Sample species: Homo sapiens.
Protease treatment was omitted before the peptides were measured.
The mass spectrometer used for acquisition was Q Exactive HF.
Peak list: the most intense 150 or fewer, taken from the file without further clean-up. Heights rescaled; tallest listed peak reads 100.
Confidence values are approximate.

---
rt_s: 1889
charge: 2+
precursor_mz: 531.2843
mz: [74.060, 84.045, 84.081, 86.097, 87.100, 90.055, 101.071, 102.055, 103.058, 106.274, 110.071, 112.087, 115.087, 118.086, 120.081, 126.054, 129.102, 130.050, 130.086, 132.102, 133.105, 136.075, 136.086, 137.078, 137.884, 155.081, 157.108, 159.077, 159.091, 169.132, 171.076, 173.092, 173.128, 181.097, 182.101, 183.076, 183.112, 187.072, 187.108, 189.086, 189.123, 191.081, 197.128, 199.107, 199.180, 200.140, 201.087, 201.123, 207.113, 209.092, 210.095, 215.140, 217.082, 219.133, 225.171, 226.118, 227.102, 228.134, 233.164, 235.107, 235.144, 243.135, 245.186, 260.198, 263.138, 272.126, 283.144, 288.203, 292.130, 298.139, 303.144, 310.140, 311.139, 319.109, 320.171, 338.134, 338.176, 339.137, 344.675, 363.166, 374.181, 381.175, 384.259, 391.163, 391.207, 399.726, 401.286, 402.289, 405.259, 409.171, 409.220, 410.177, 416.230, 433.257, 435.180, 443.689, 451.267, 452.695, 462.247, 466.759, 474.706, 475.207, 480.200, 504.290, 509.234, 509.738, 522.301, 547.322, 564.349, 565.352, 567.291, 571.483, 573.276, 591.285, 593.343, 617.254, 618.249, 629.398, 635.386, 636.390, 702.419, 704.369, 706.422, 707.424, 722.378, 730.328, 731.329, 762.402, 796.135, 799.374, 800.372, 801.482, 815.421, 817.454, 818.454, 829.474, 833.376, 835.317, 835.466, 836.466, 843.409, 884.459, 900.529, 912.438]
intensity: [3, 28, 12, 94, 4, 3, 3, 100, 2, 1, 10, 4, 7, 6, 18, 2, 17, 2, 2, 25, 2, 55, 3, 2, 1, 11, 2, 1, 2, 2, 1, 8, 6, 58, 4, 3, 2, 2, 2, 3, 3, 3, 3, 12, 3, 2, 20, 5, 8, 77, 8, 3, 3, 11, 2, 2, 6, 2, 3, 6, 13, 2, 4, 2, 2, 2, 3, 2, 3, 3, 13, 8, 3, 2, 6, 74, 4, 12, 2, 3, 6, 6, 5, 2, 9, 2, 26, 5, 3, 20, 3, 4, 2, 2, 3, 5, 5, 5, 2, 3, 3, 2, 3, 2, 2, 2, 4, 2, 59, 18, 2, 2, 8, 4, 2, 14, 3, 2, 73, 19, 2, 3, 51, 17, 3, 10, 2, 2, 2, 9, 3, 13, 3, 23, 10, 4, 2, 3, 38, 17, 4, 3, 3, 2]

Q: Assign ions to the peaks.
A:
mz,ion
102.06,a1
86.10,immonium L/I
209.09,b2-H2O
338.13,b3-H2O
635.39,y5
564.35,y4
136.08,immonium Y
706.42,y6
835.47,y7
84.05,immonium E-H2O
401.29,y3
132.10,y1
817.45,y7-H2O
201.09,internal EA
409.17,b4-H2O
636.39,y5 M+1
565.35,y4 M+1
707.42,y6 M+1
836.47,y7 M+1
199.11,a2
339.14,b3-H2O M+1
818.45,y7-H2O M+1
391.21,internal AYR
799.37,b7-H2O
207.11,internal AY-CO
210.10,b2-H2O M+1
173.09,internal EA-CO
320.17,internal YR
227.10,b2
235.11,internal AY
402.29,y3 M+1
384.26,y3-NH3
87.10,immonium L/I M+1
245.19,y2
112.09,immonium R-NH3
410.18,b4-H2O M+1
800.37,b7-H2O M+1
183.08,internal EA-H2O
298.14,internal PEA
466.76,y8²⁺
462.25,internal AAYR
137.08,immonium Y M+1
272.13,internal EAA
133.11,y1 M+1
547.32,y4-NH3
103.06,a1 M+1
504.29,internal AYRL
433.26,internal YRL

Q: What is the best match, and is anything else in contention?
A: EPEAAYRLI - near certain, 99%

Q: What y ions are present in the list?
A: y1, y2, y3, y4, y5, y6, y7 and y8.

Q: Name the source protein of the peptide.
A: Chondroitin sulfate proteoglycan 4 (CSPG4, Q6UVK1), residues 1974 to 1982.

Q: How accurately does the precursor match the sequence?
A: Calc. m/z 531.2849, error -1.2 ppm.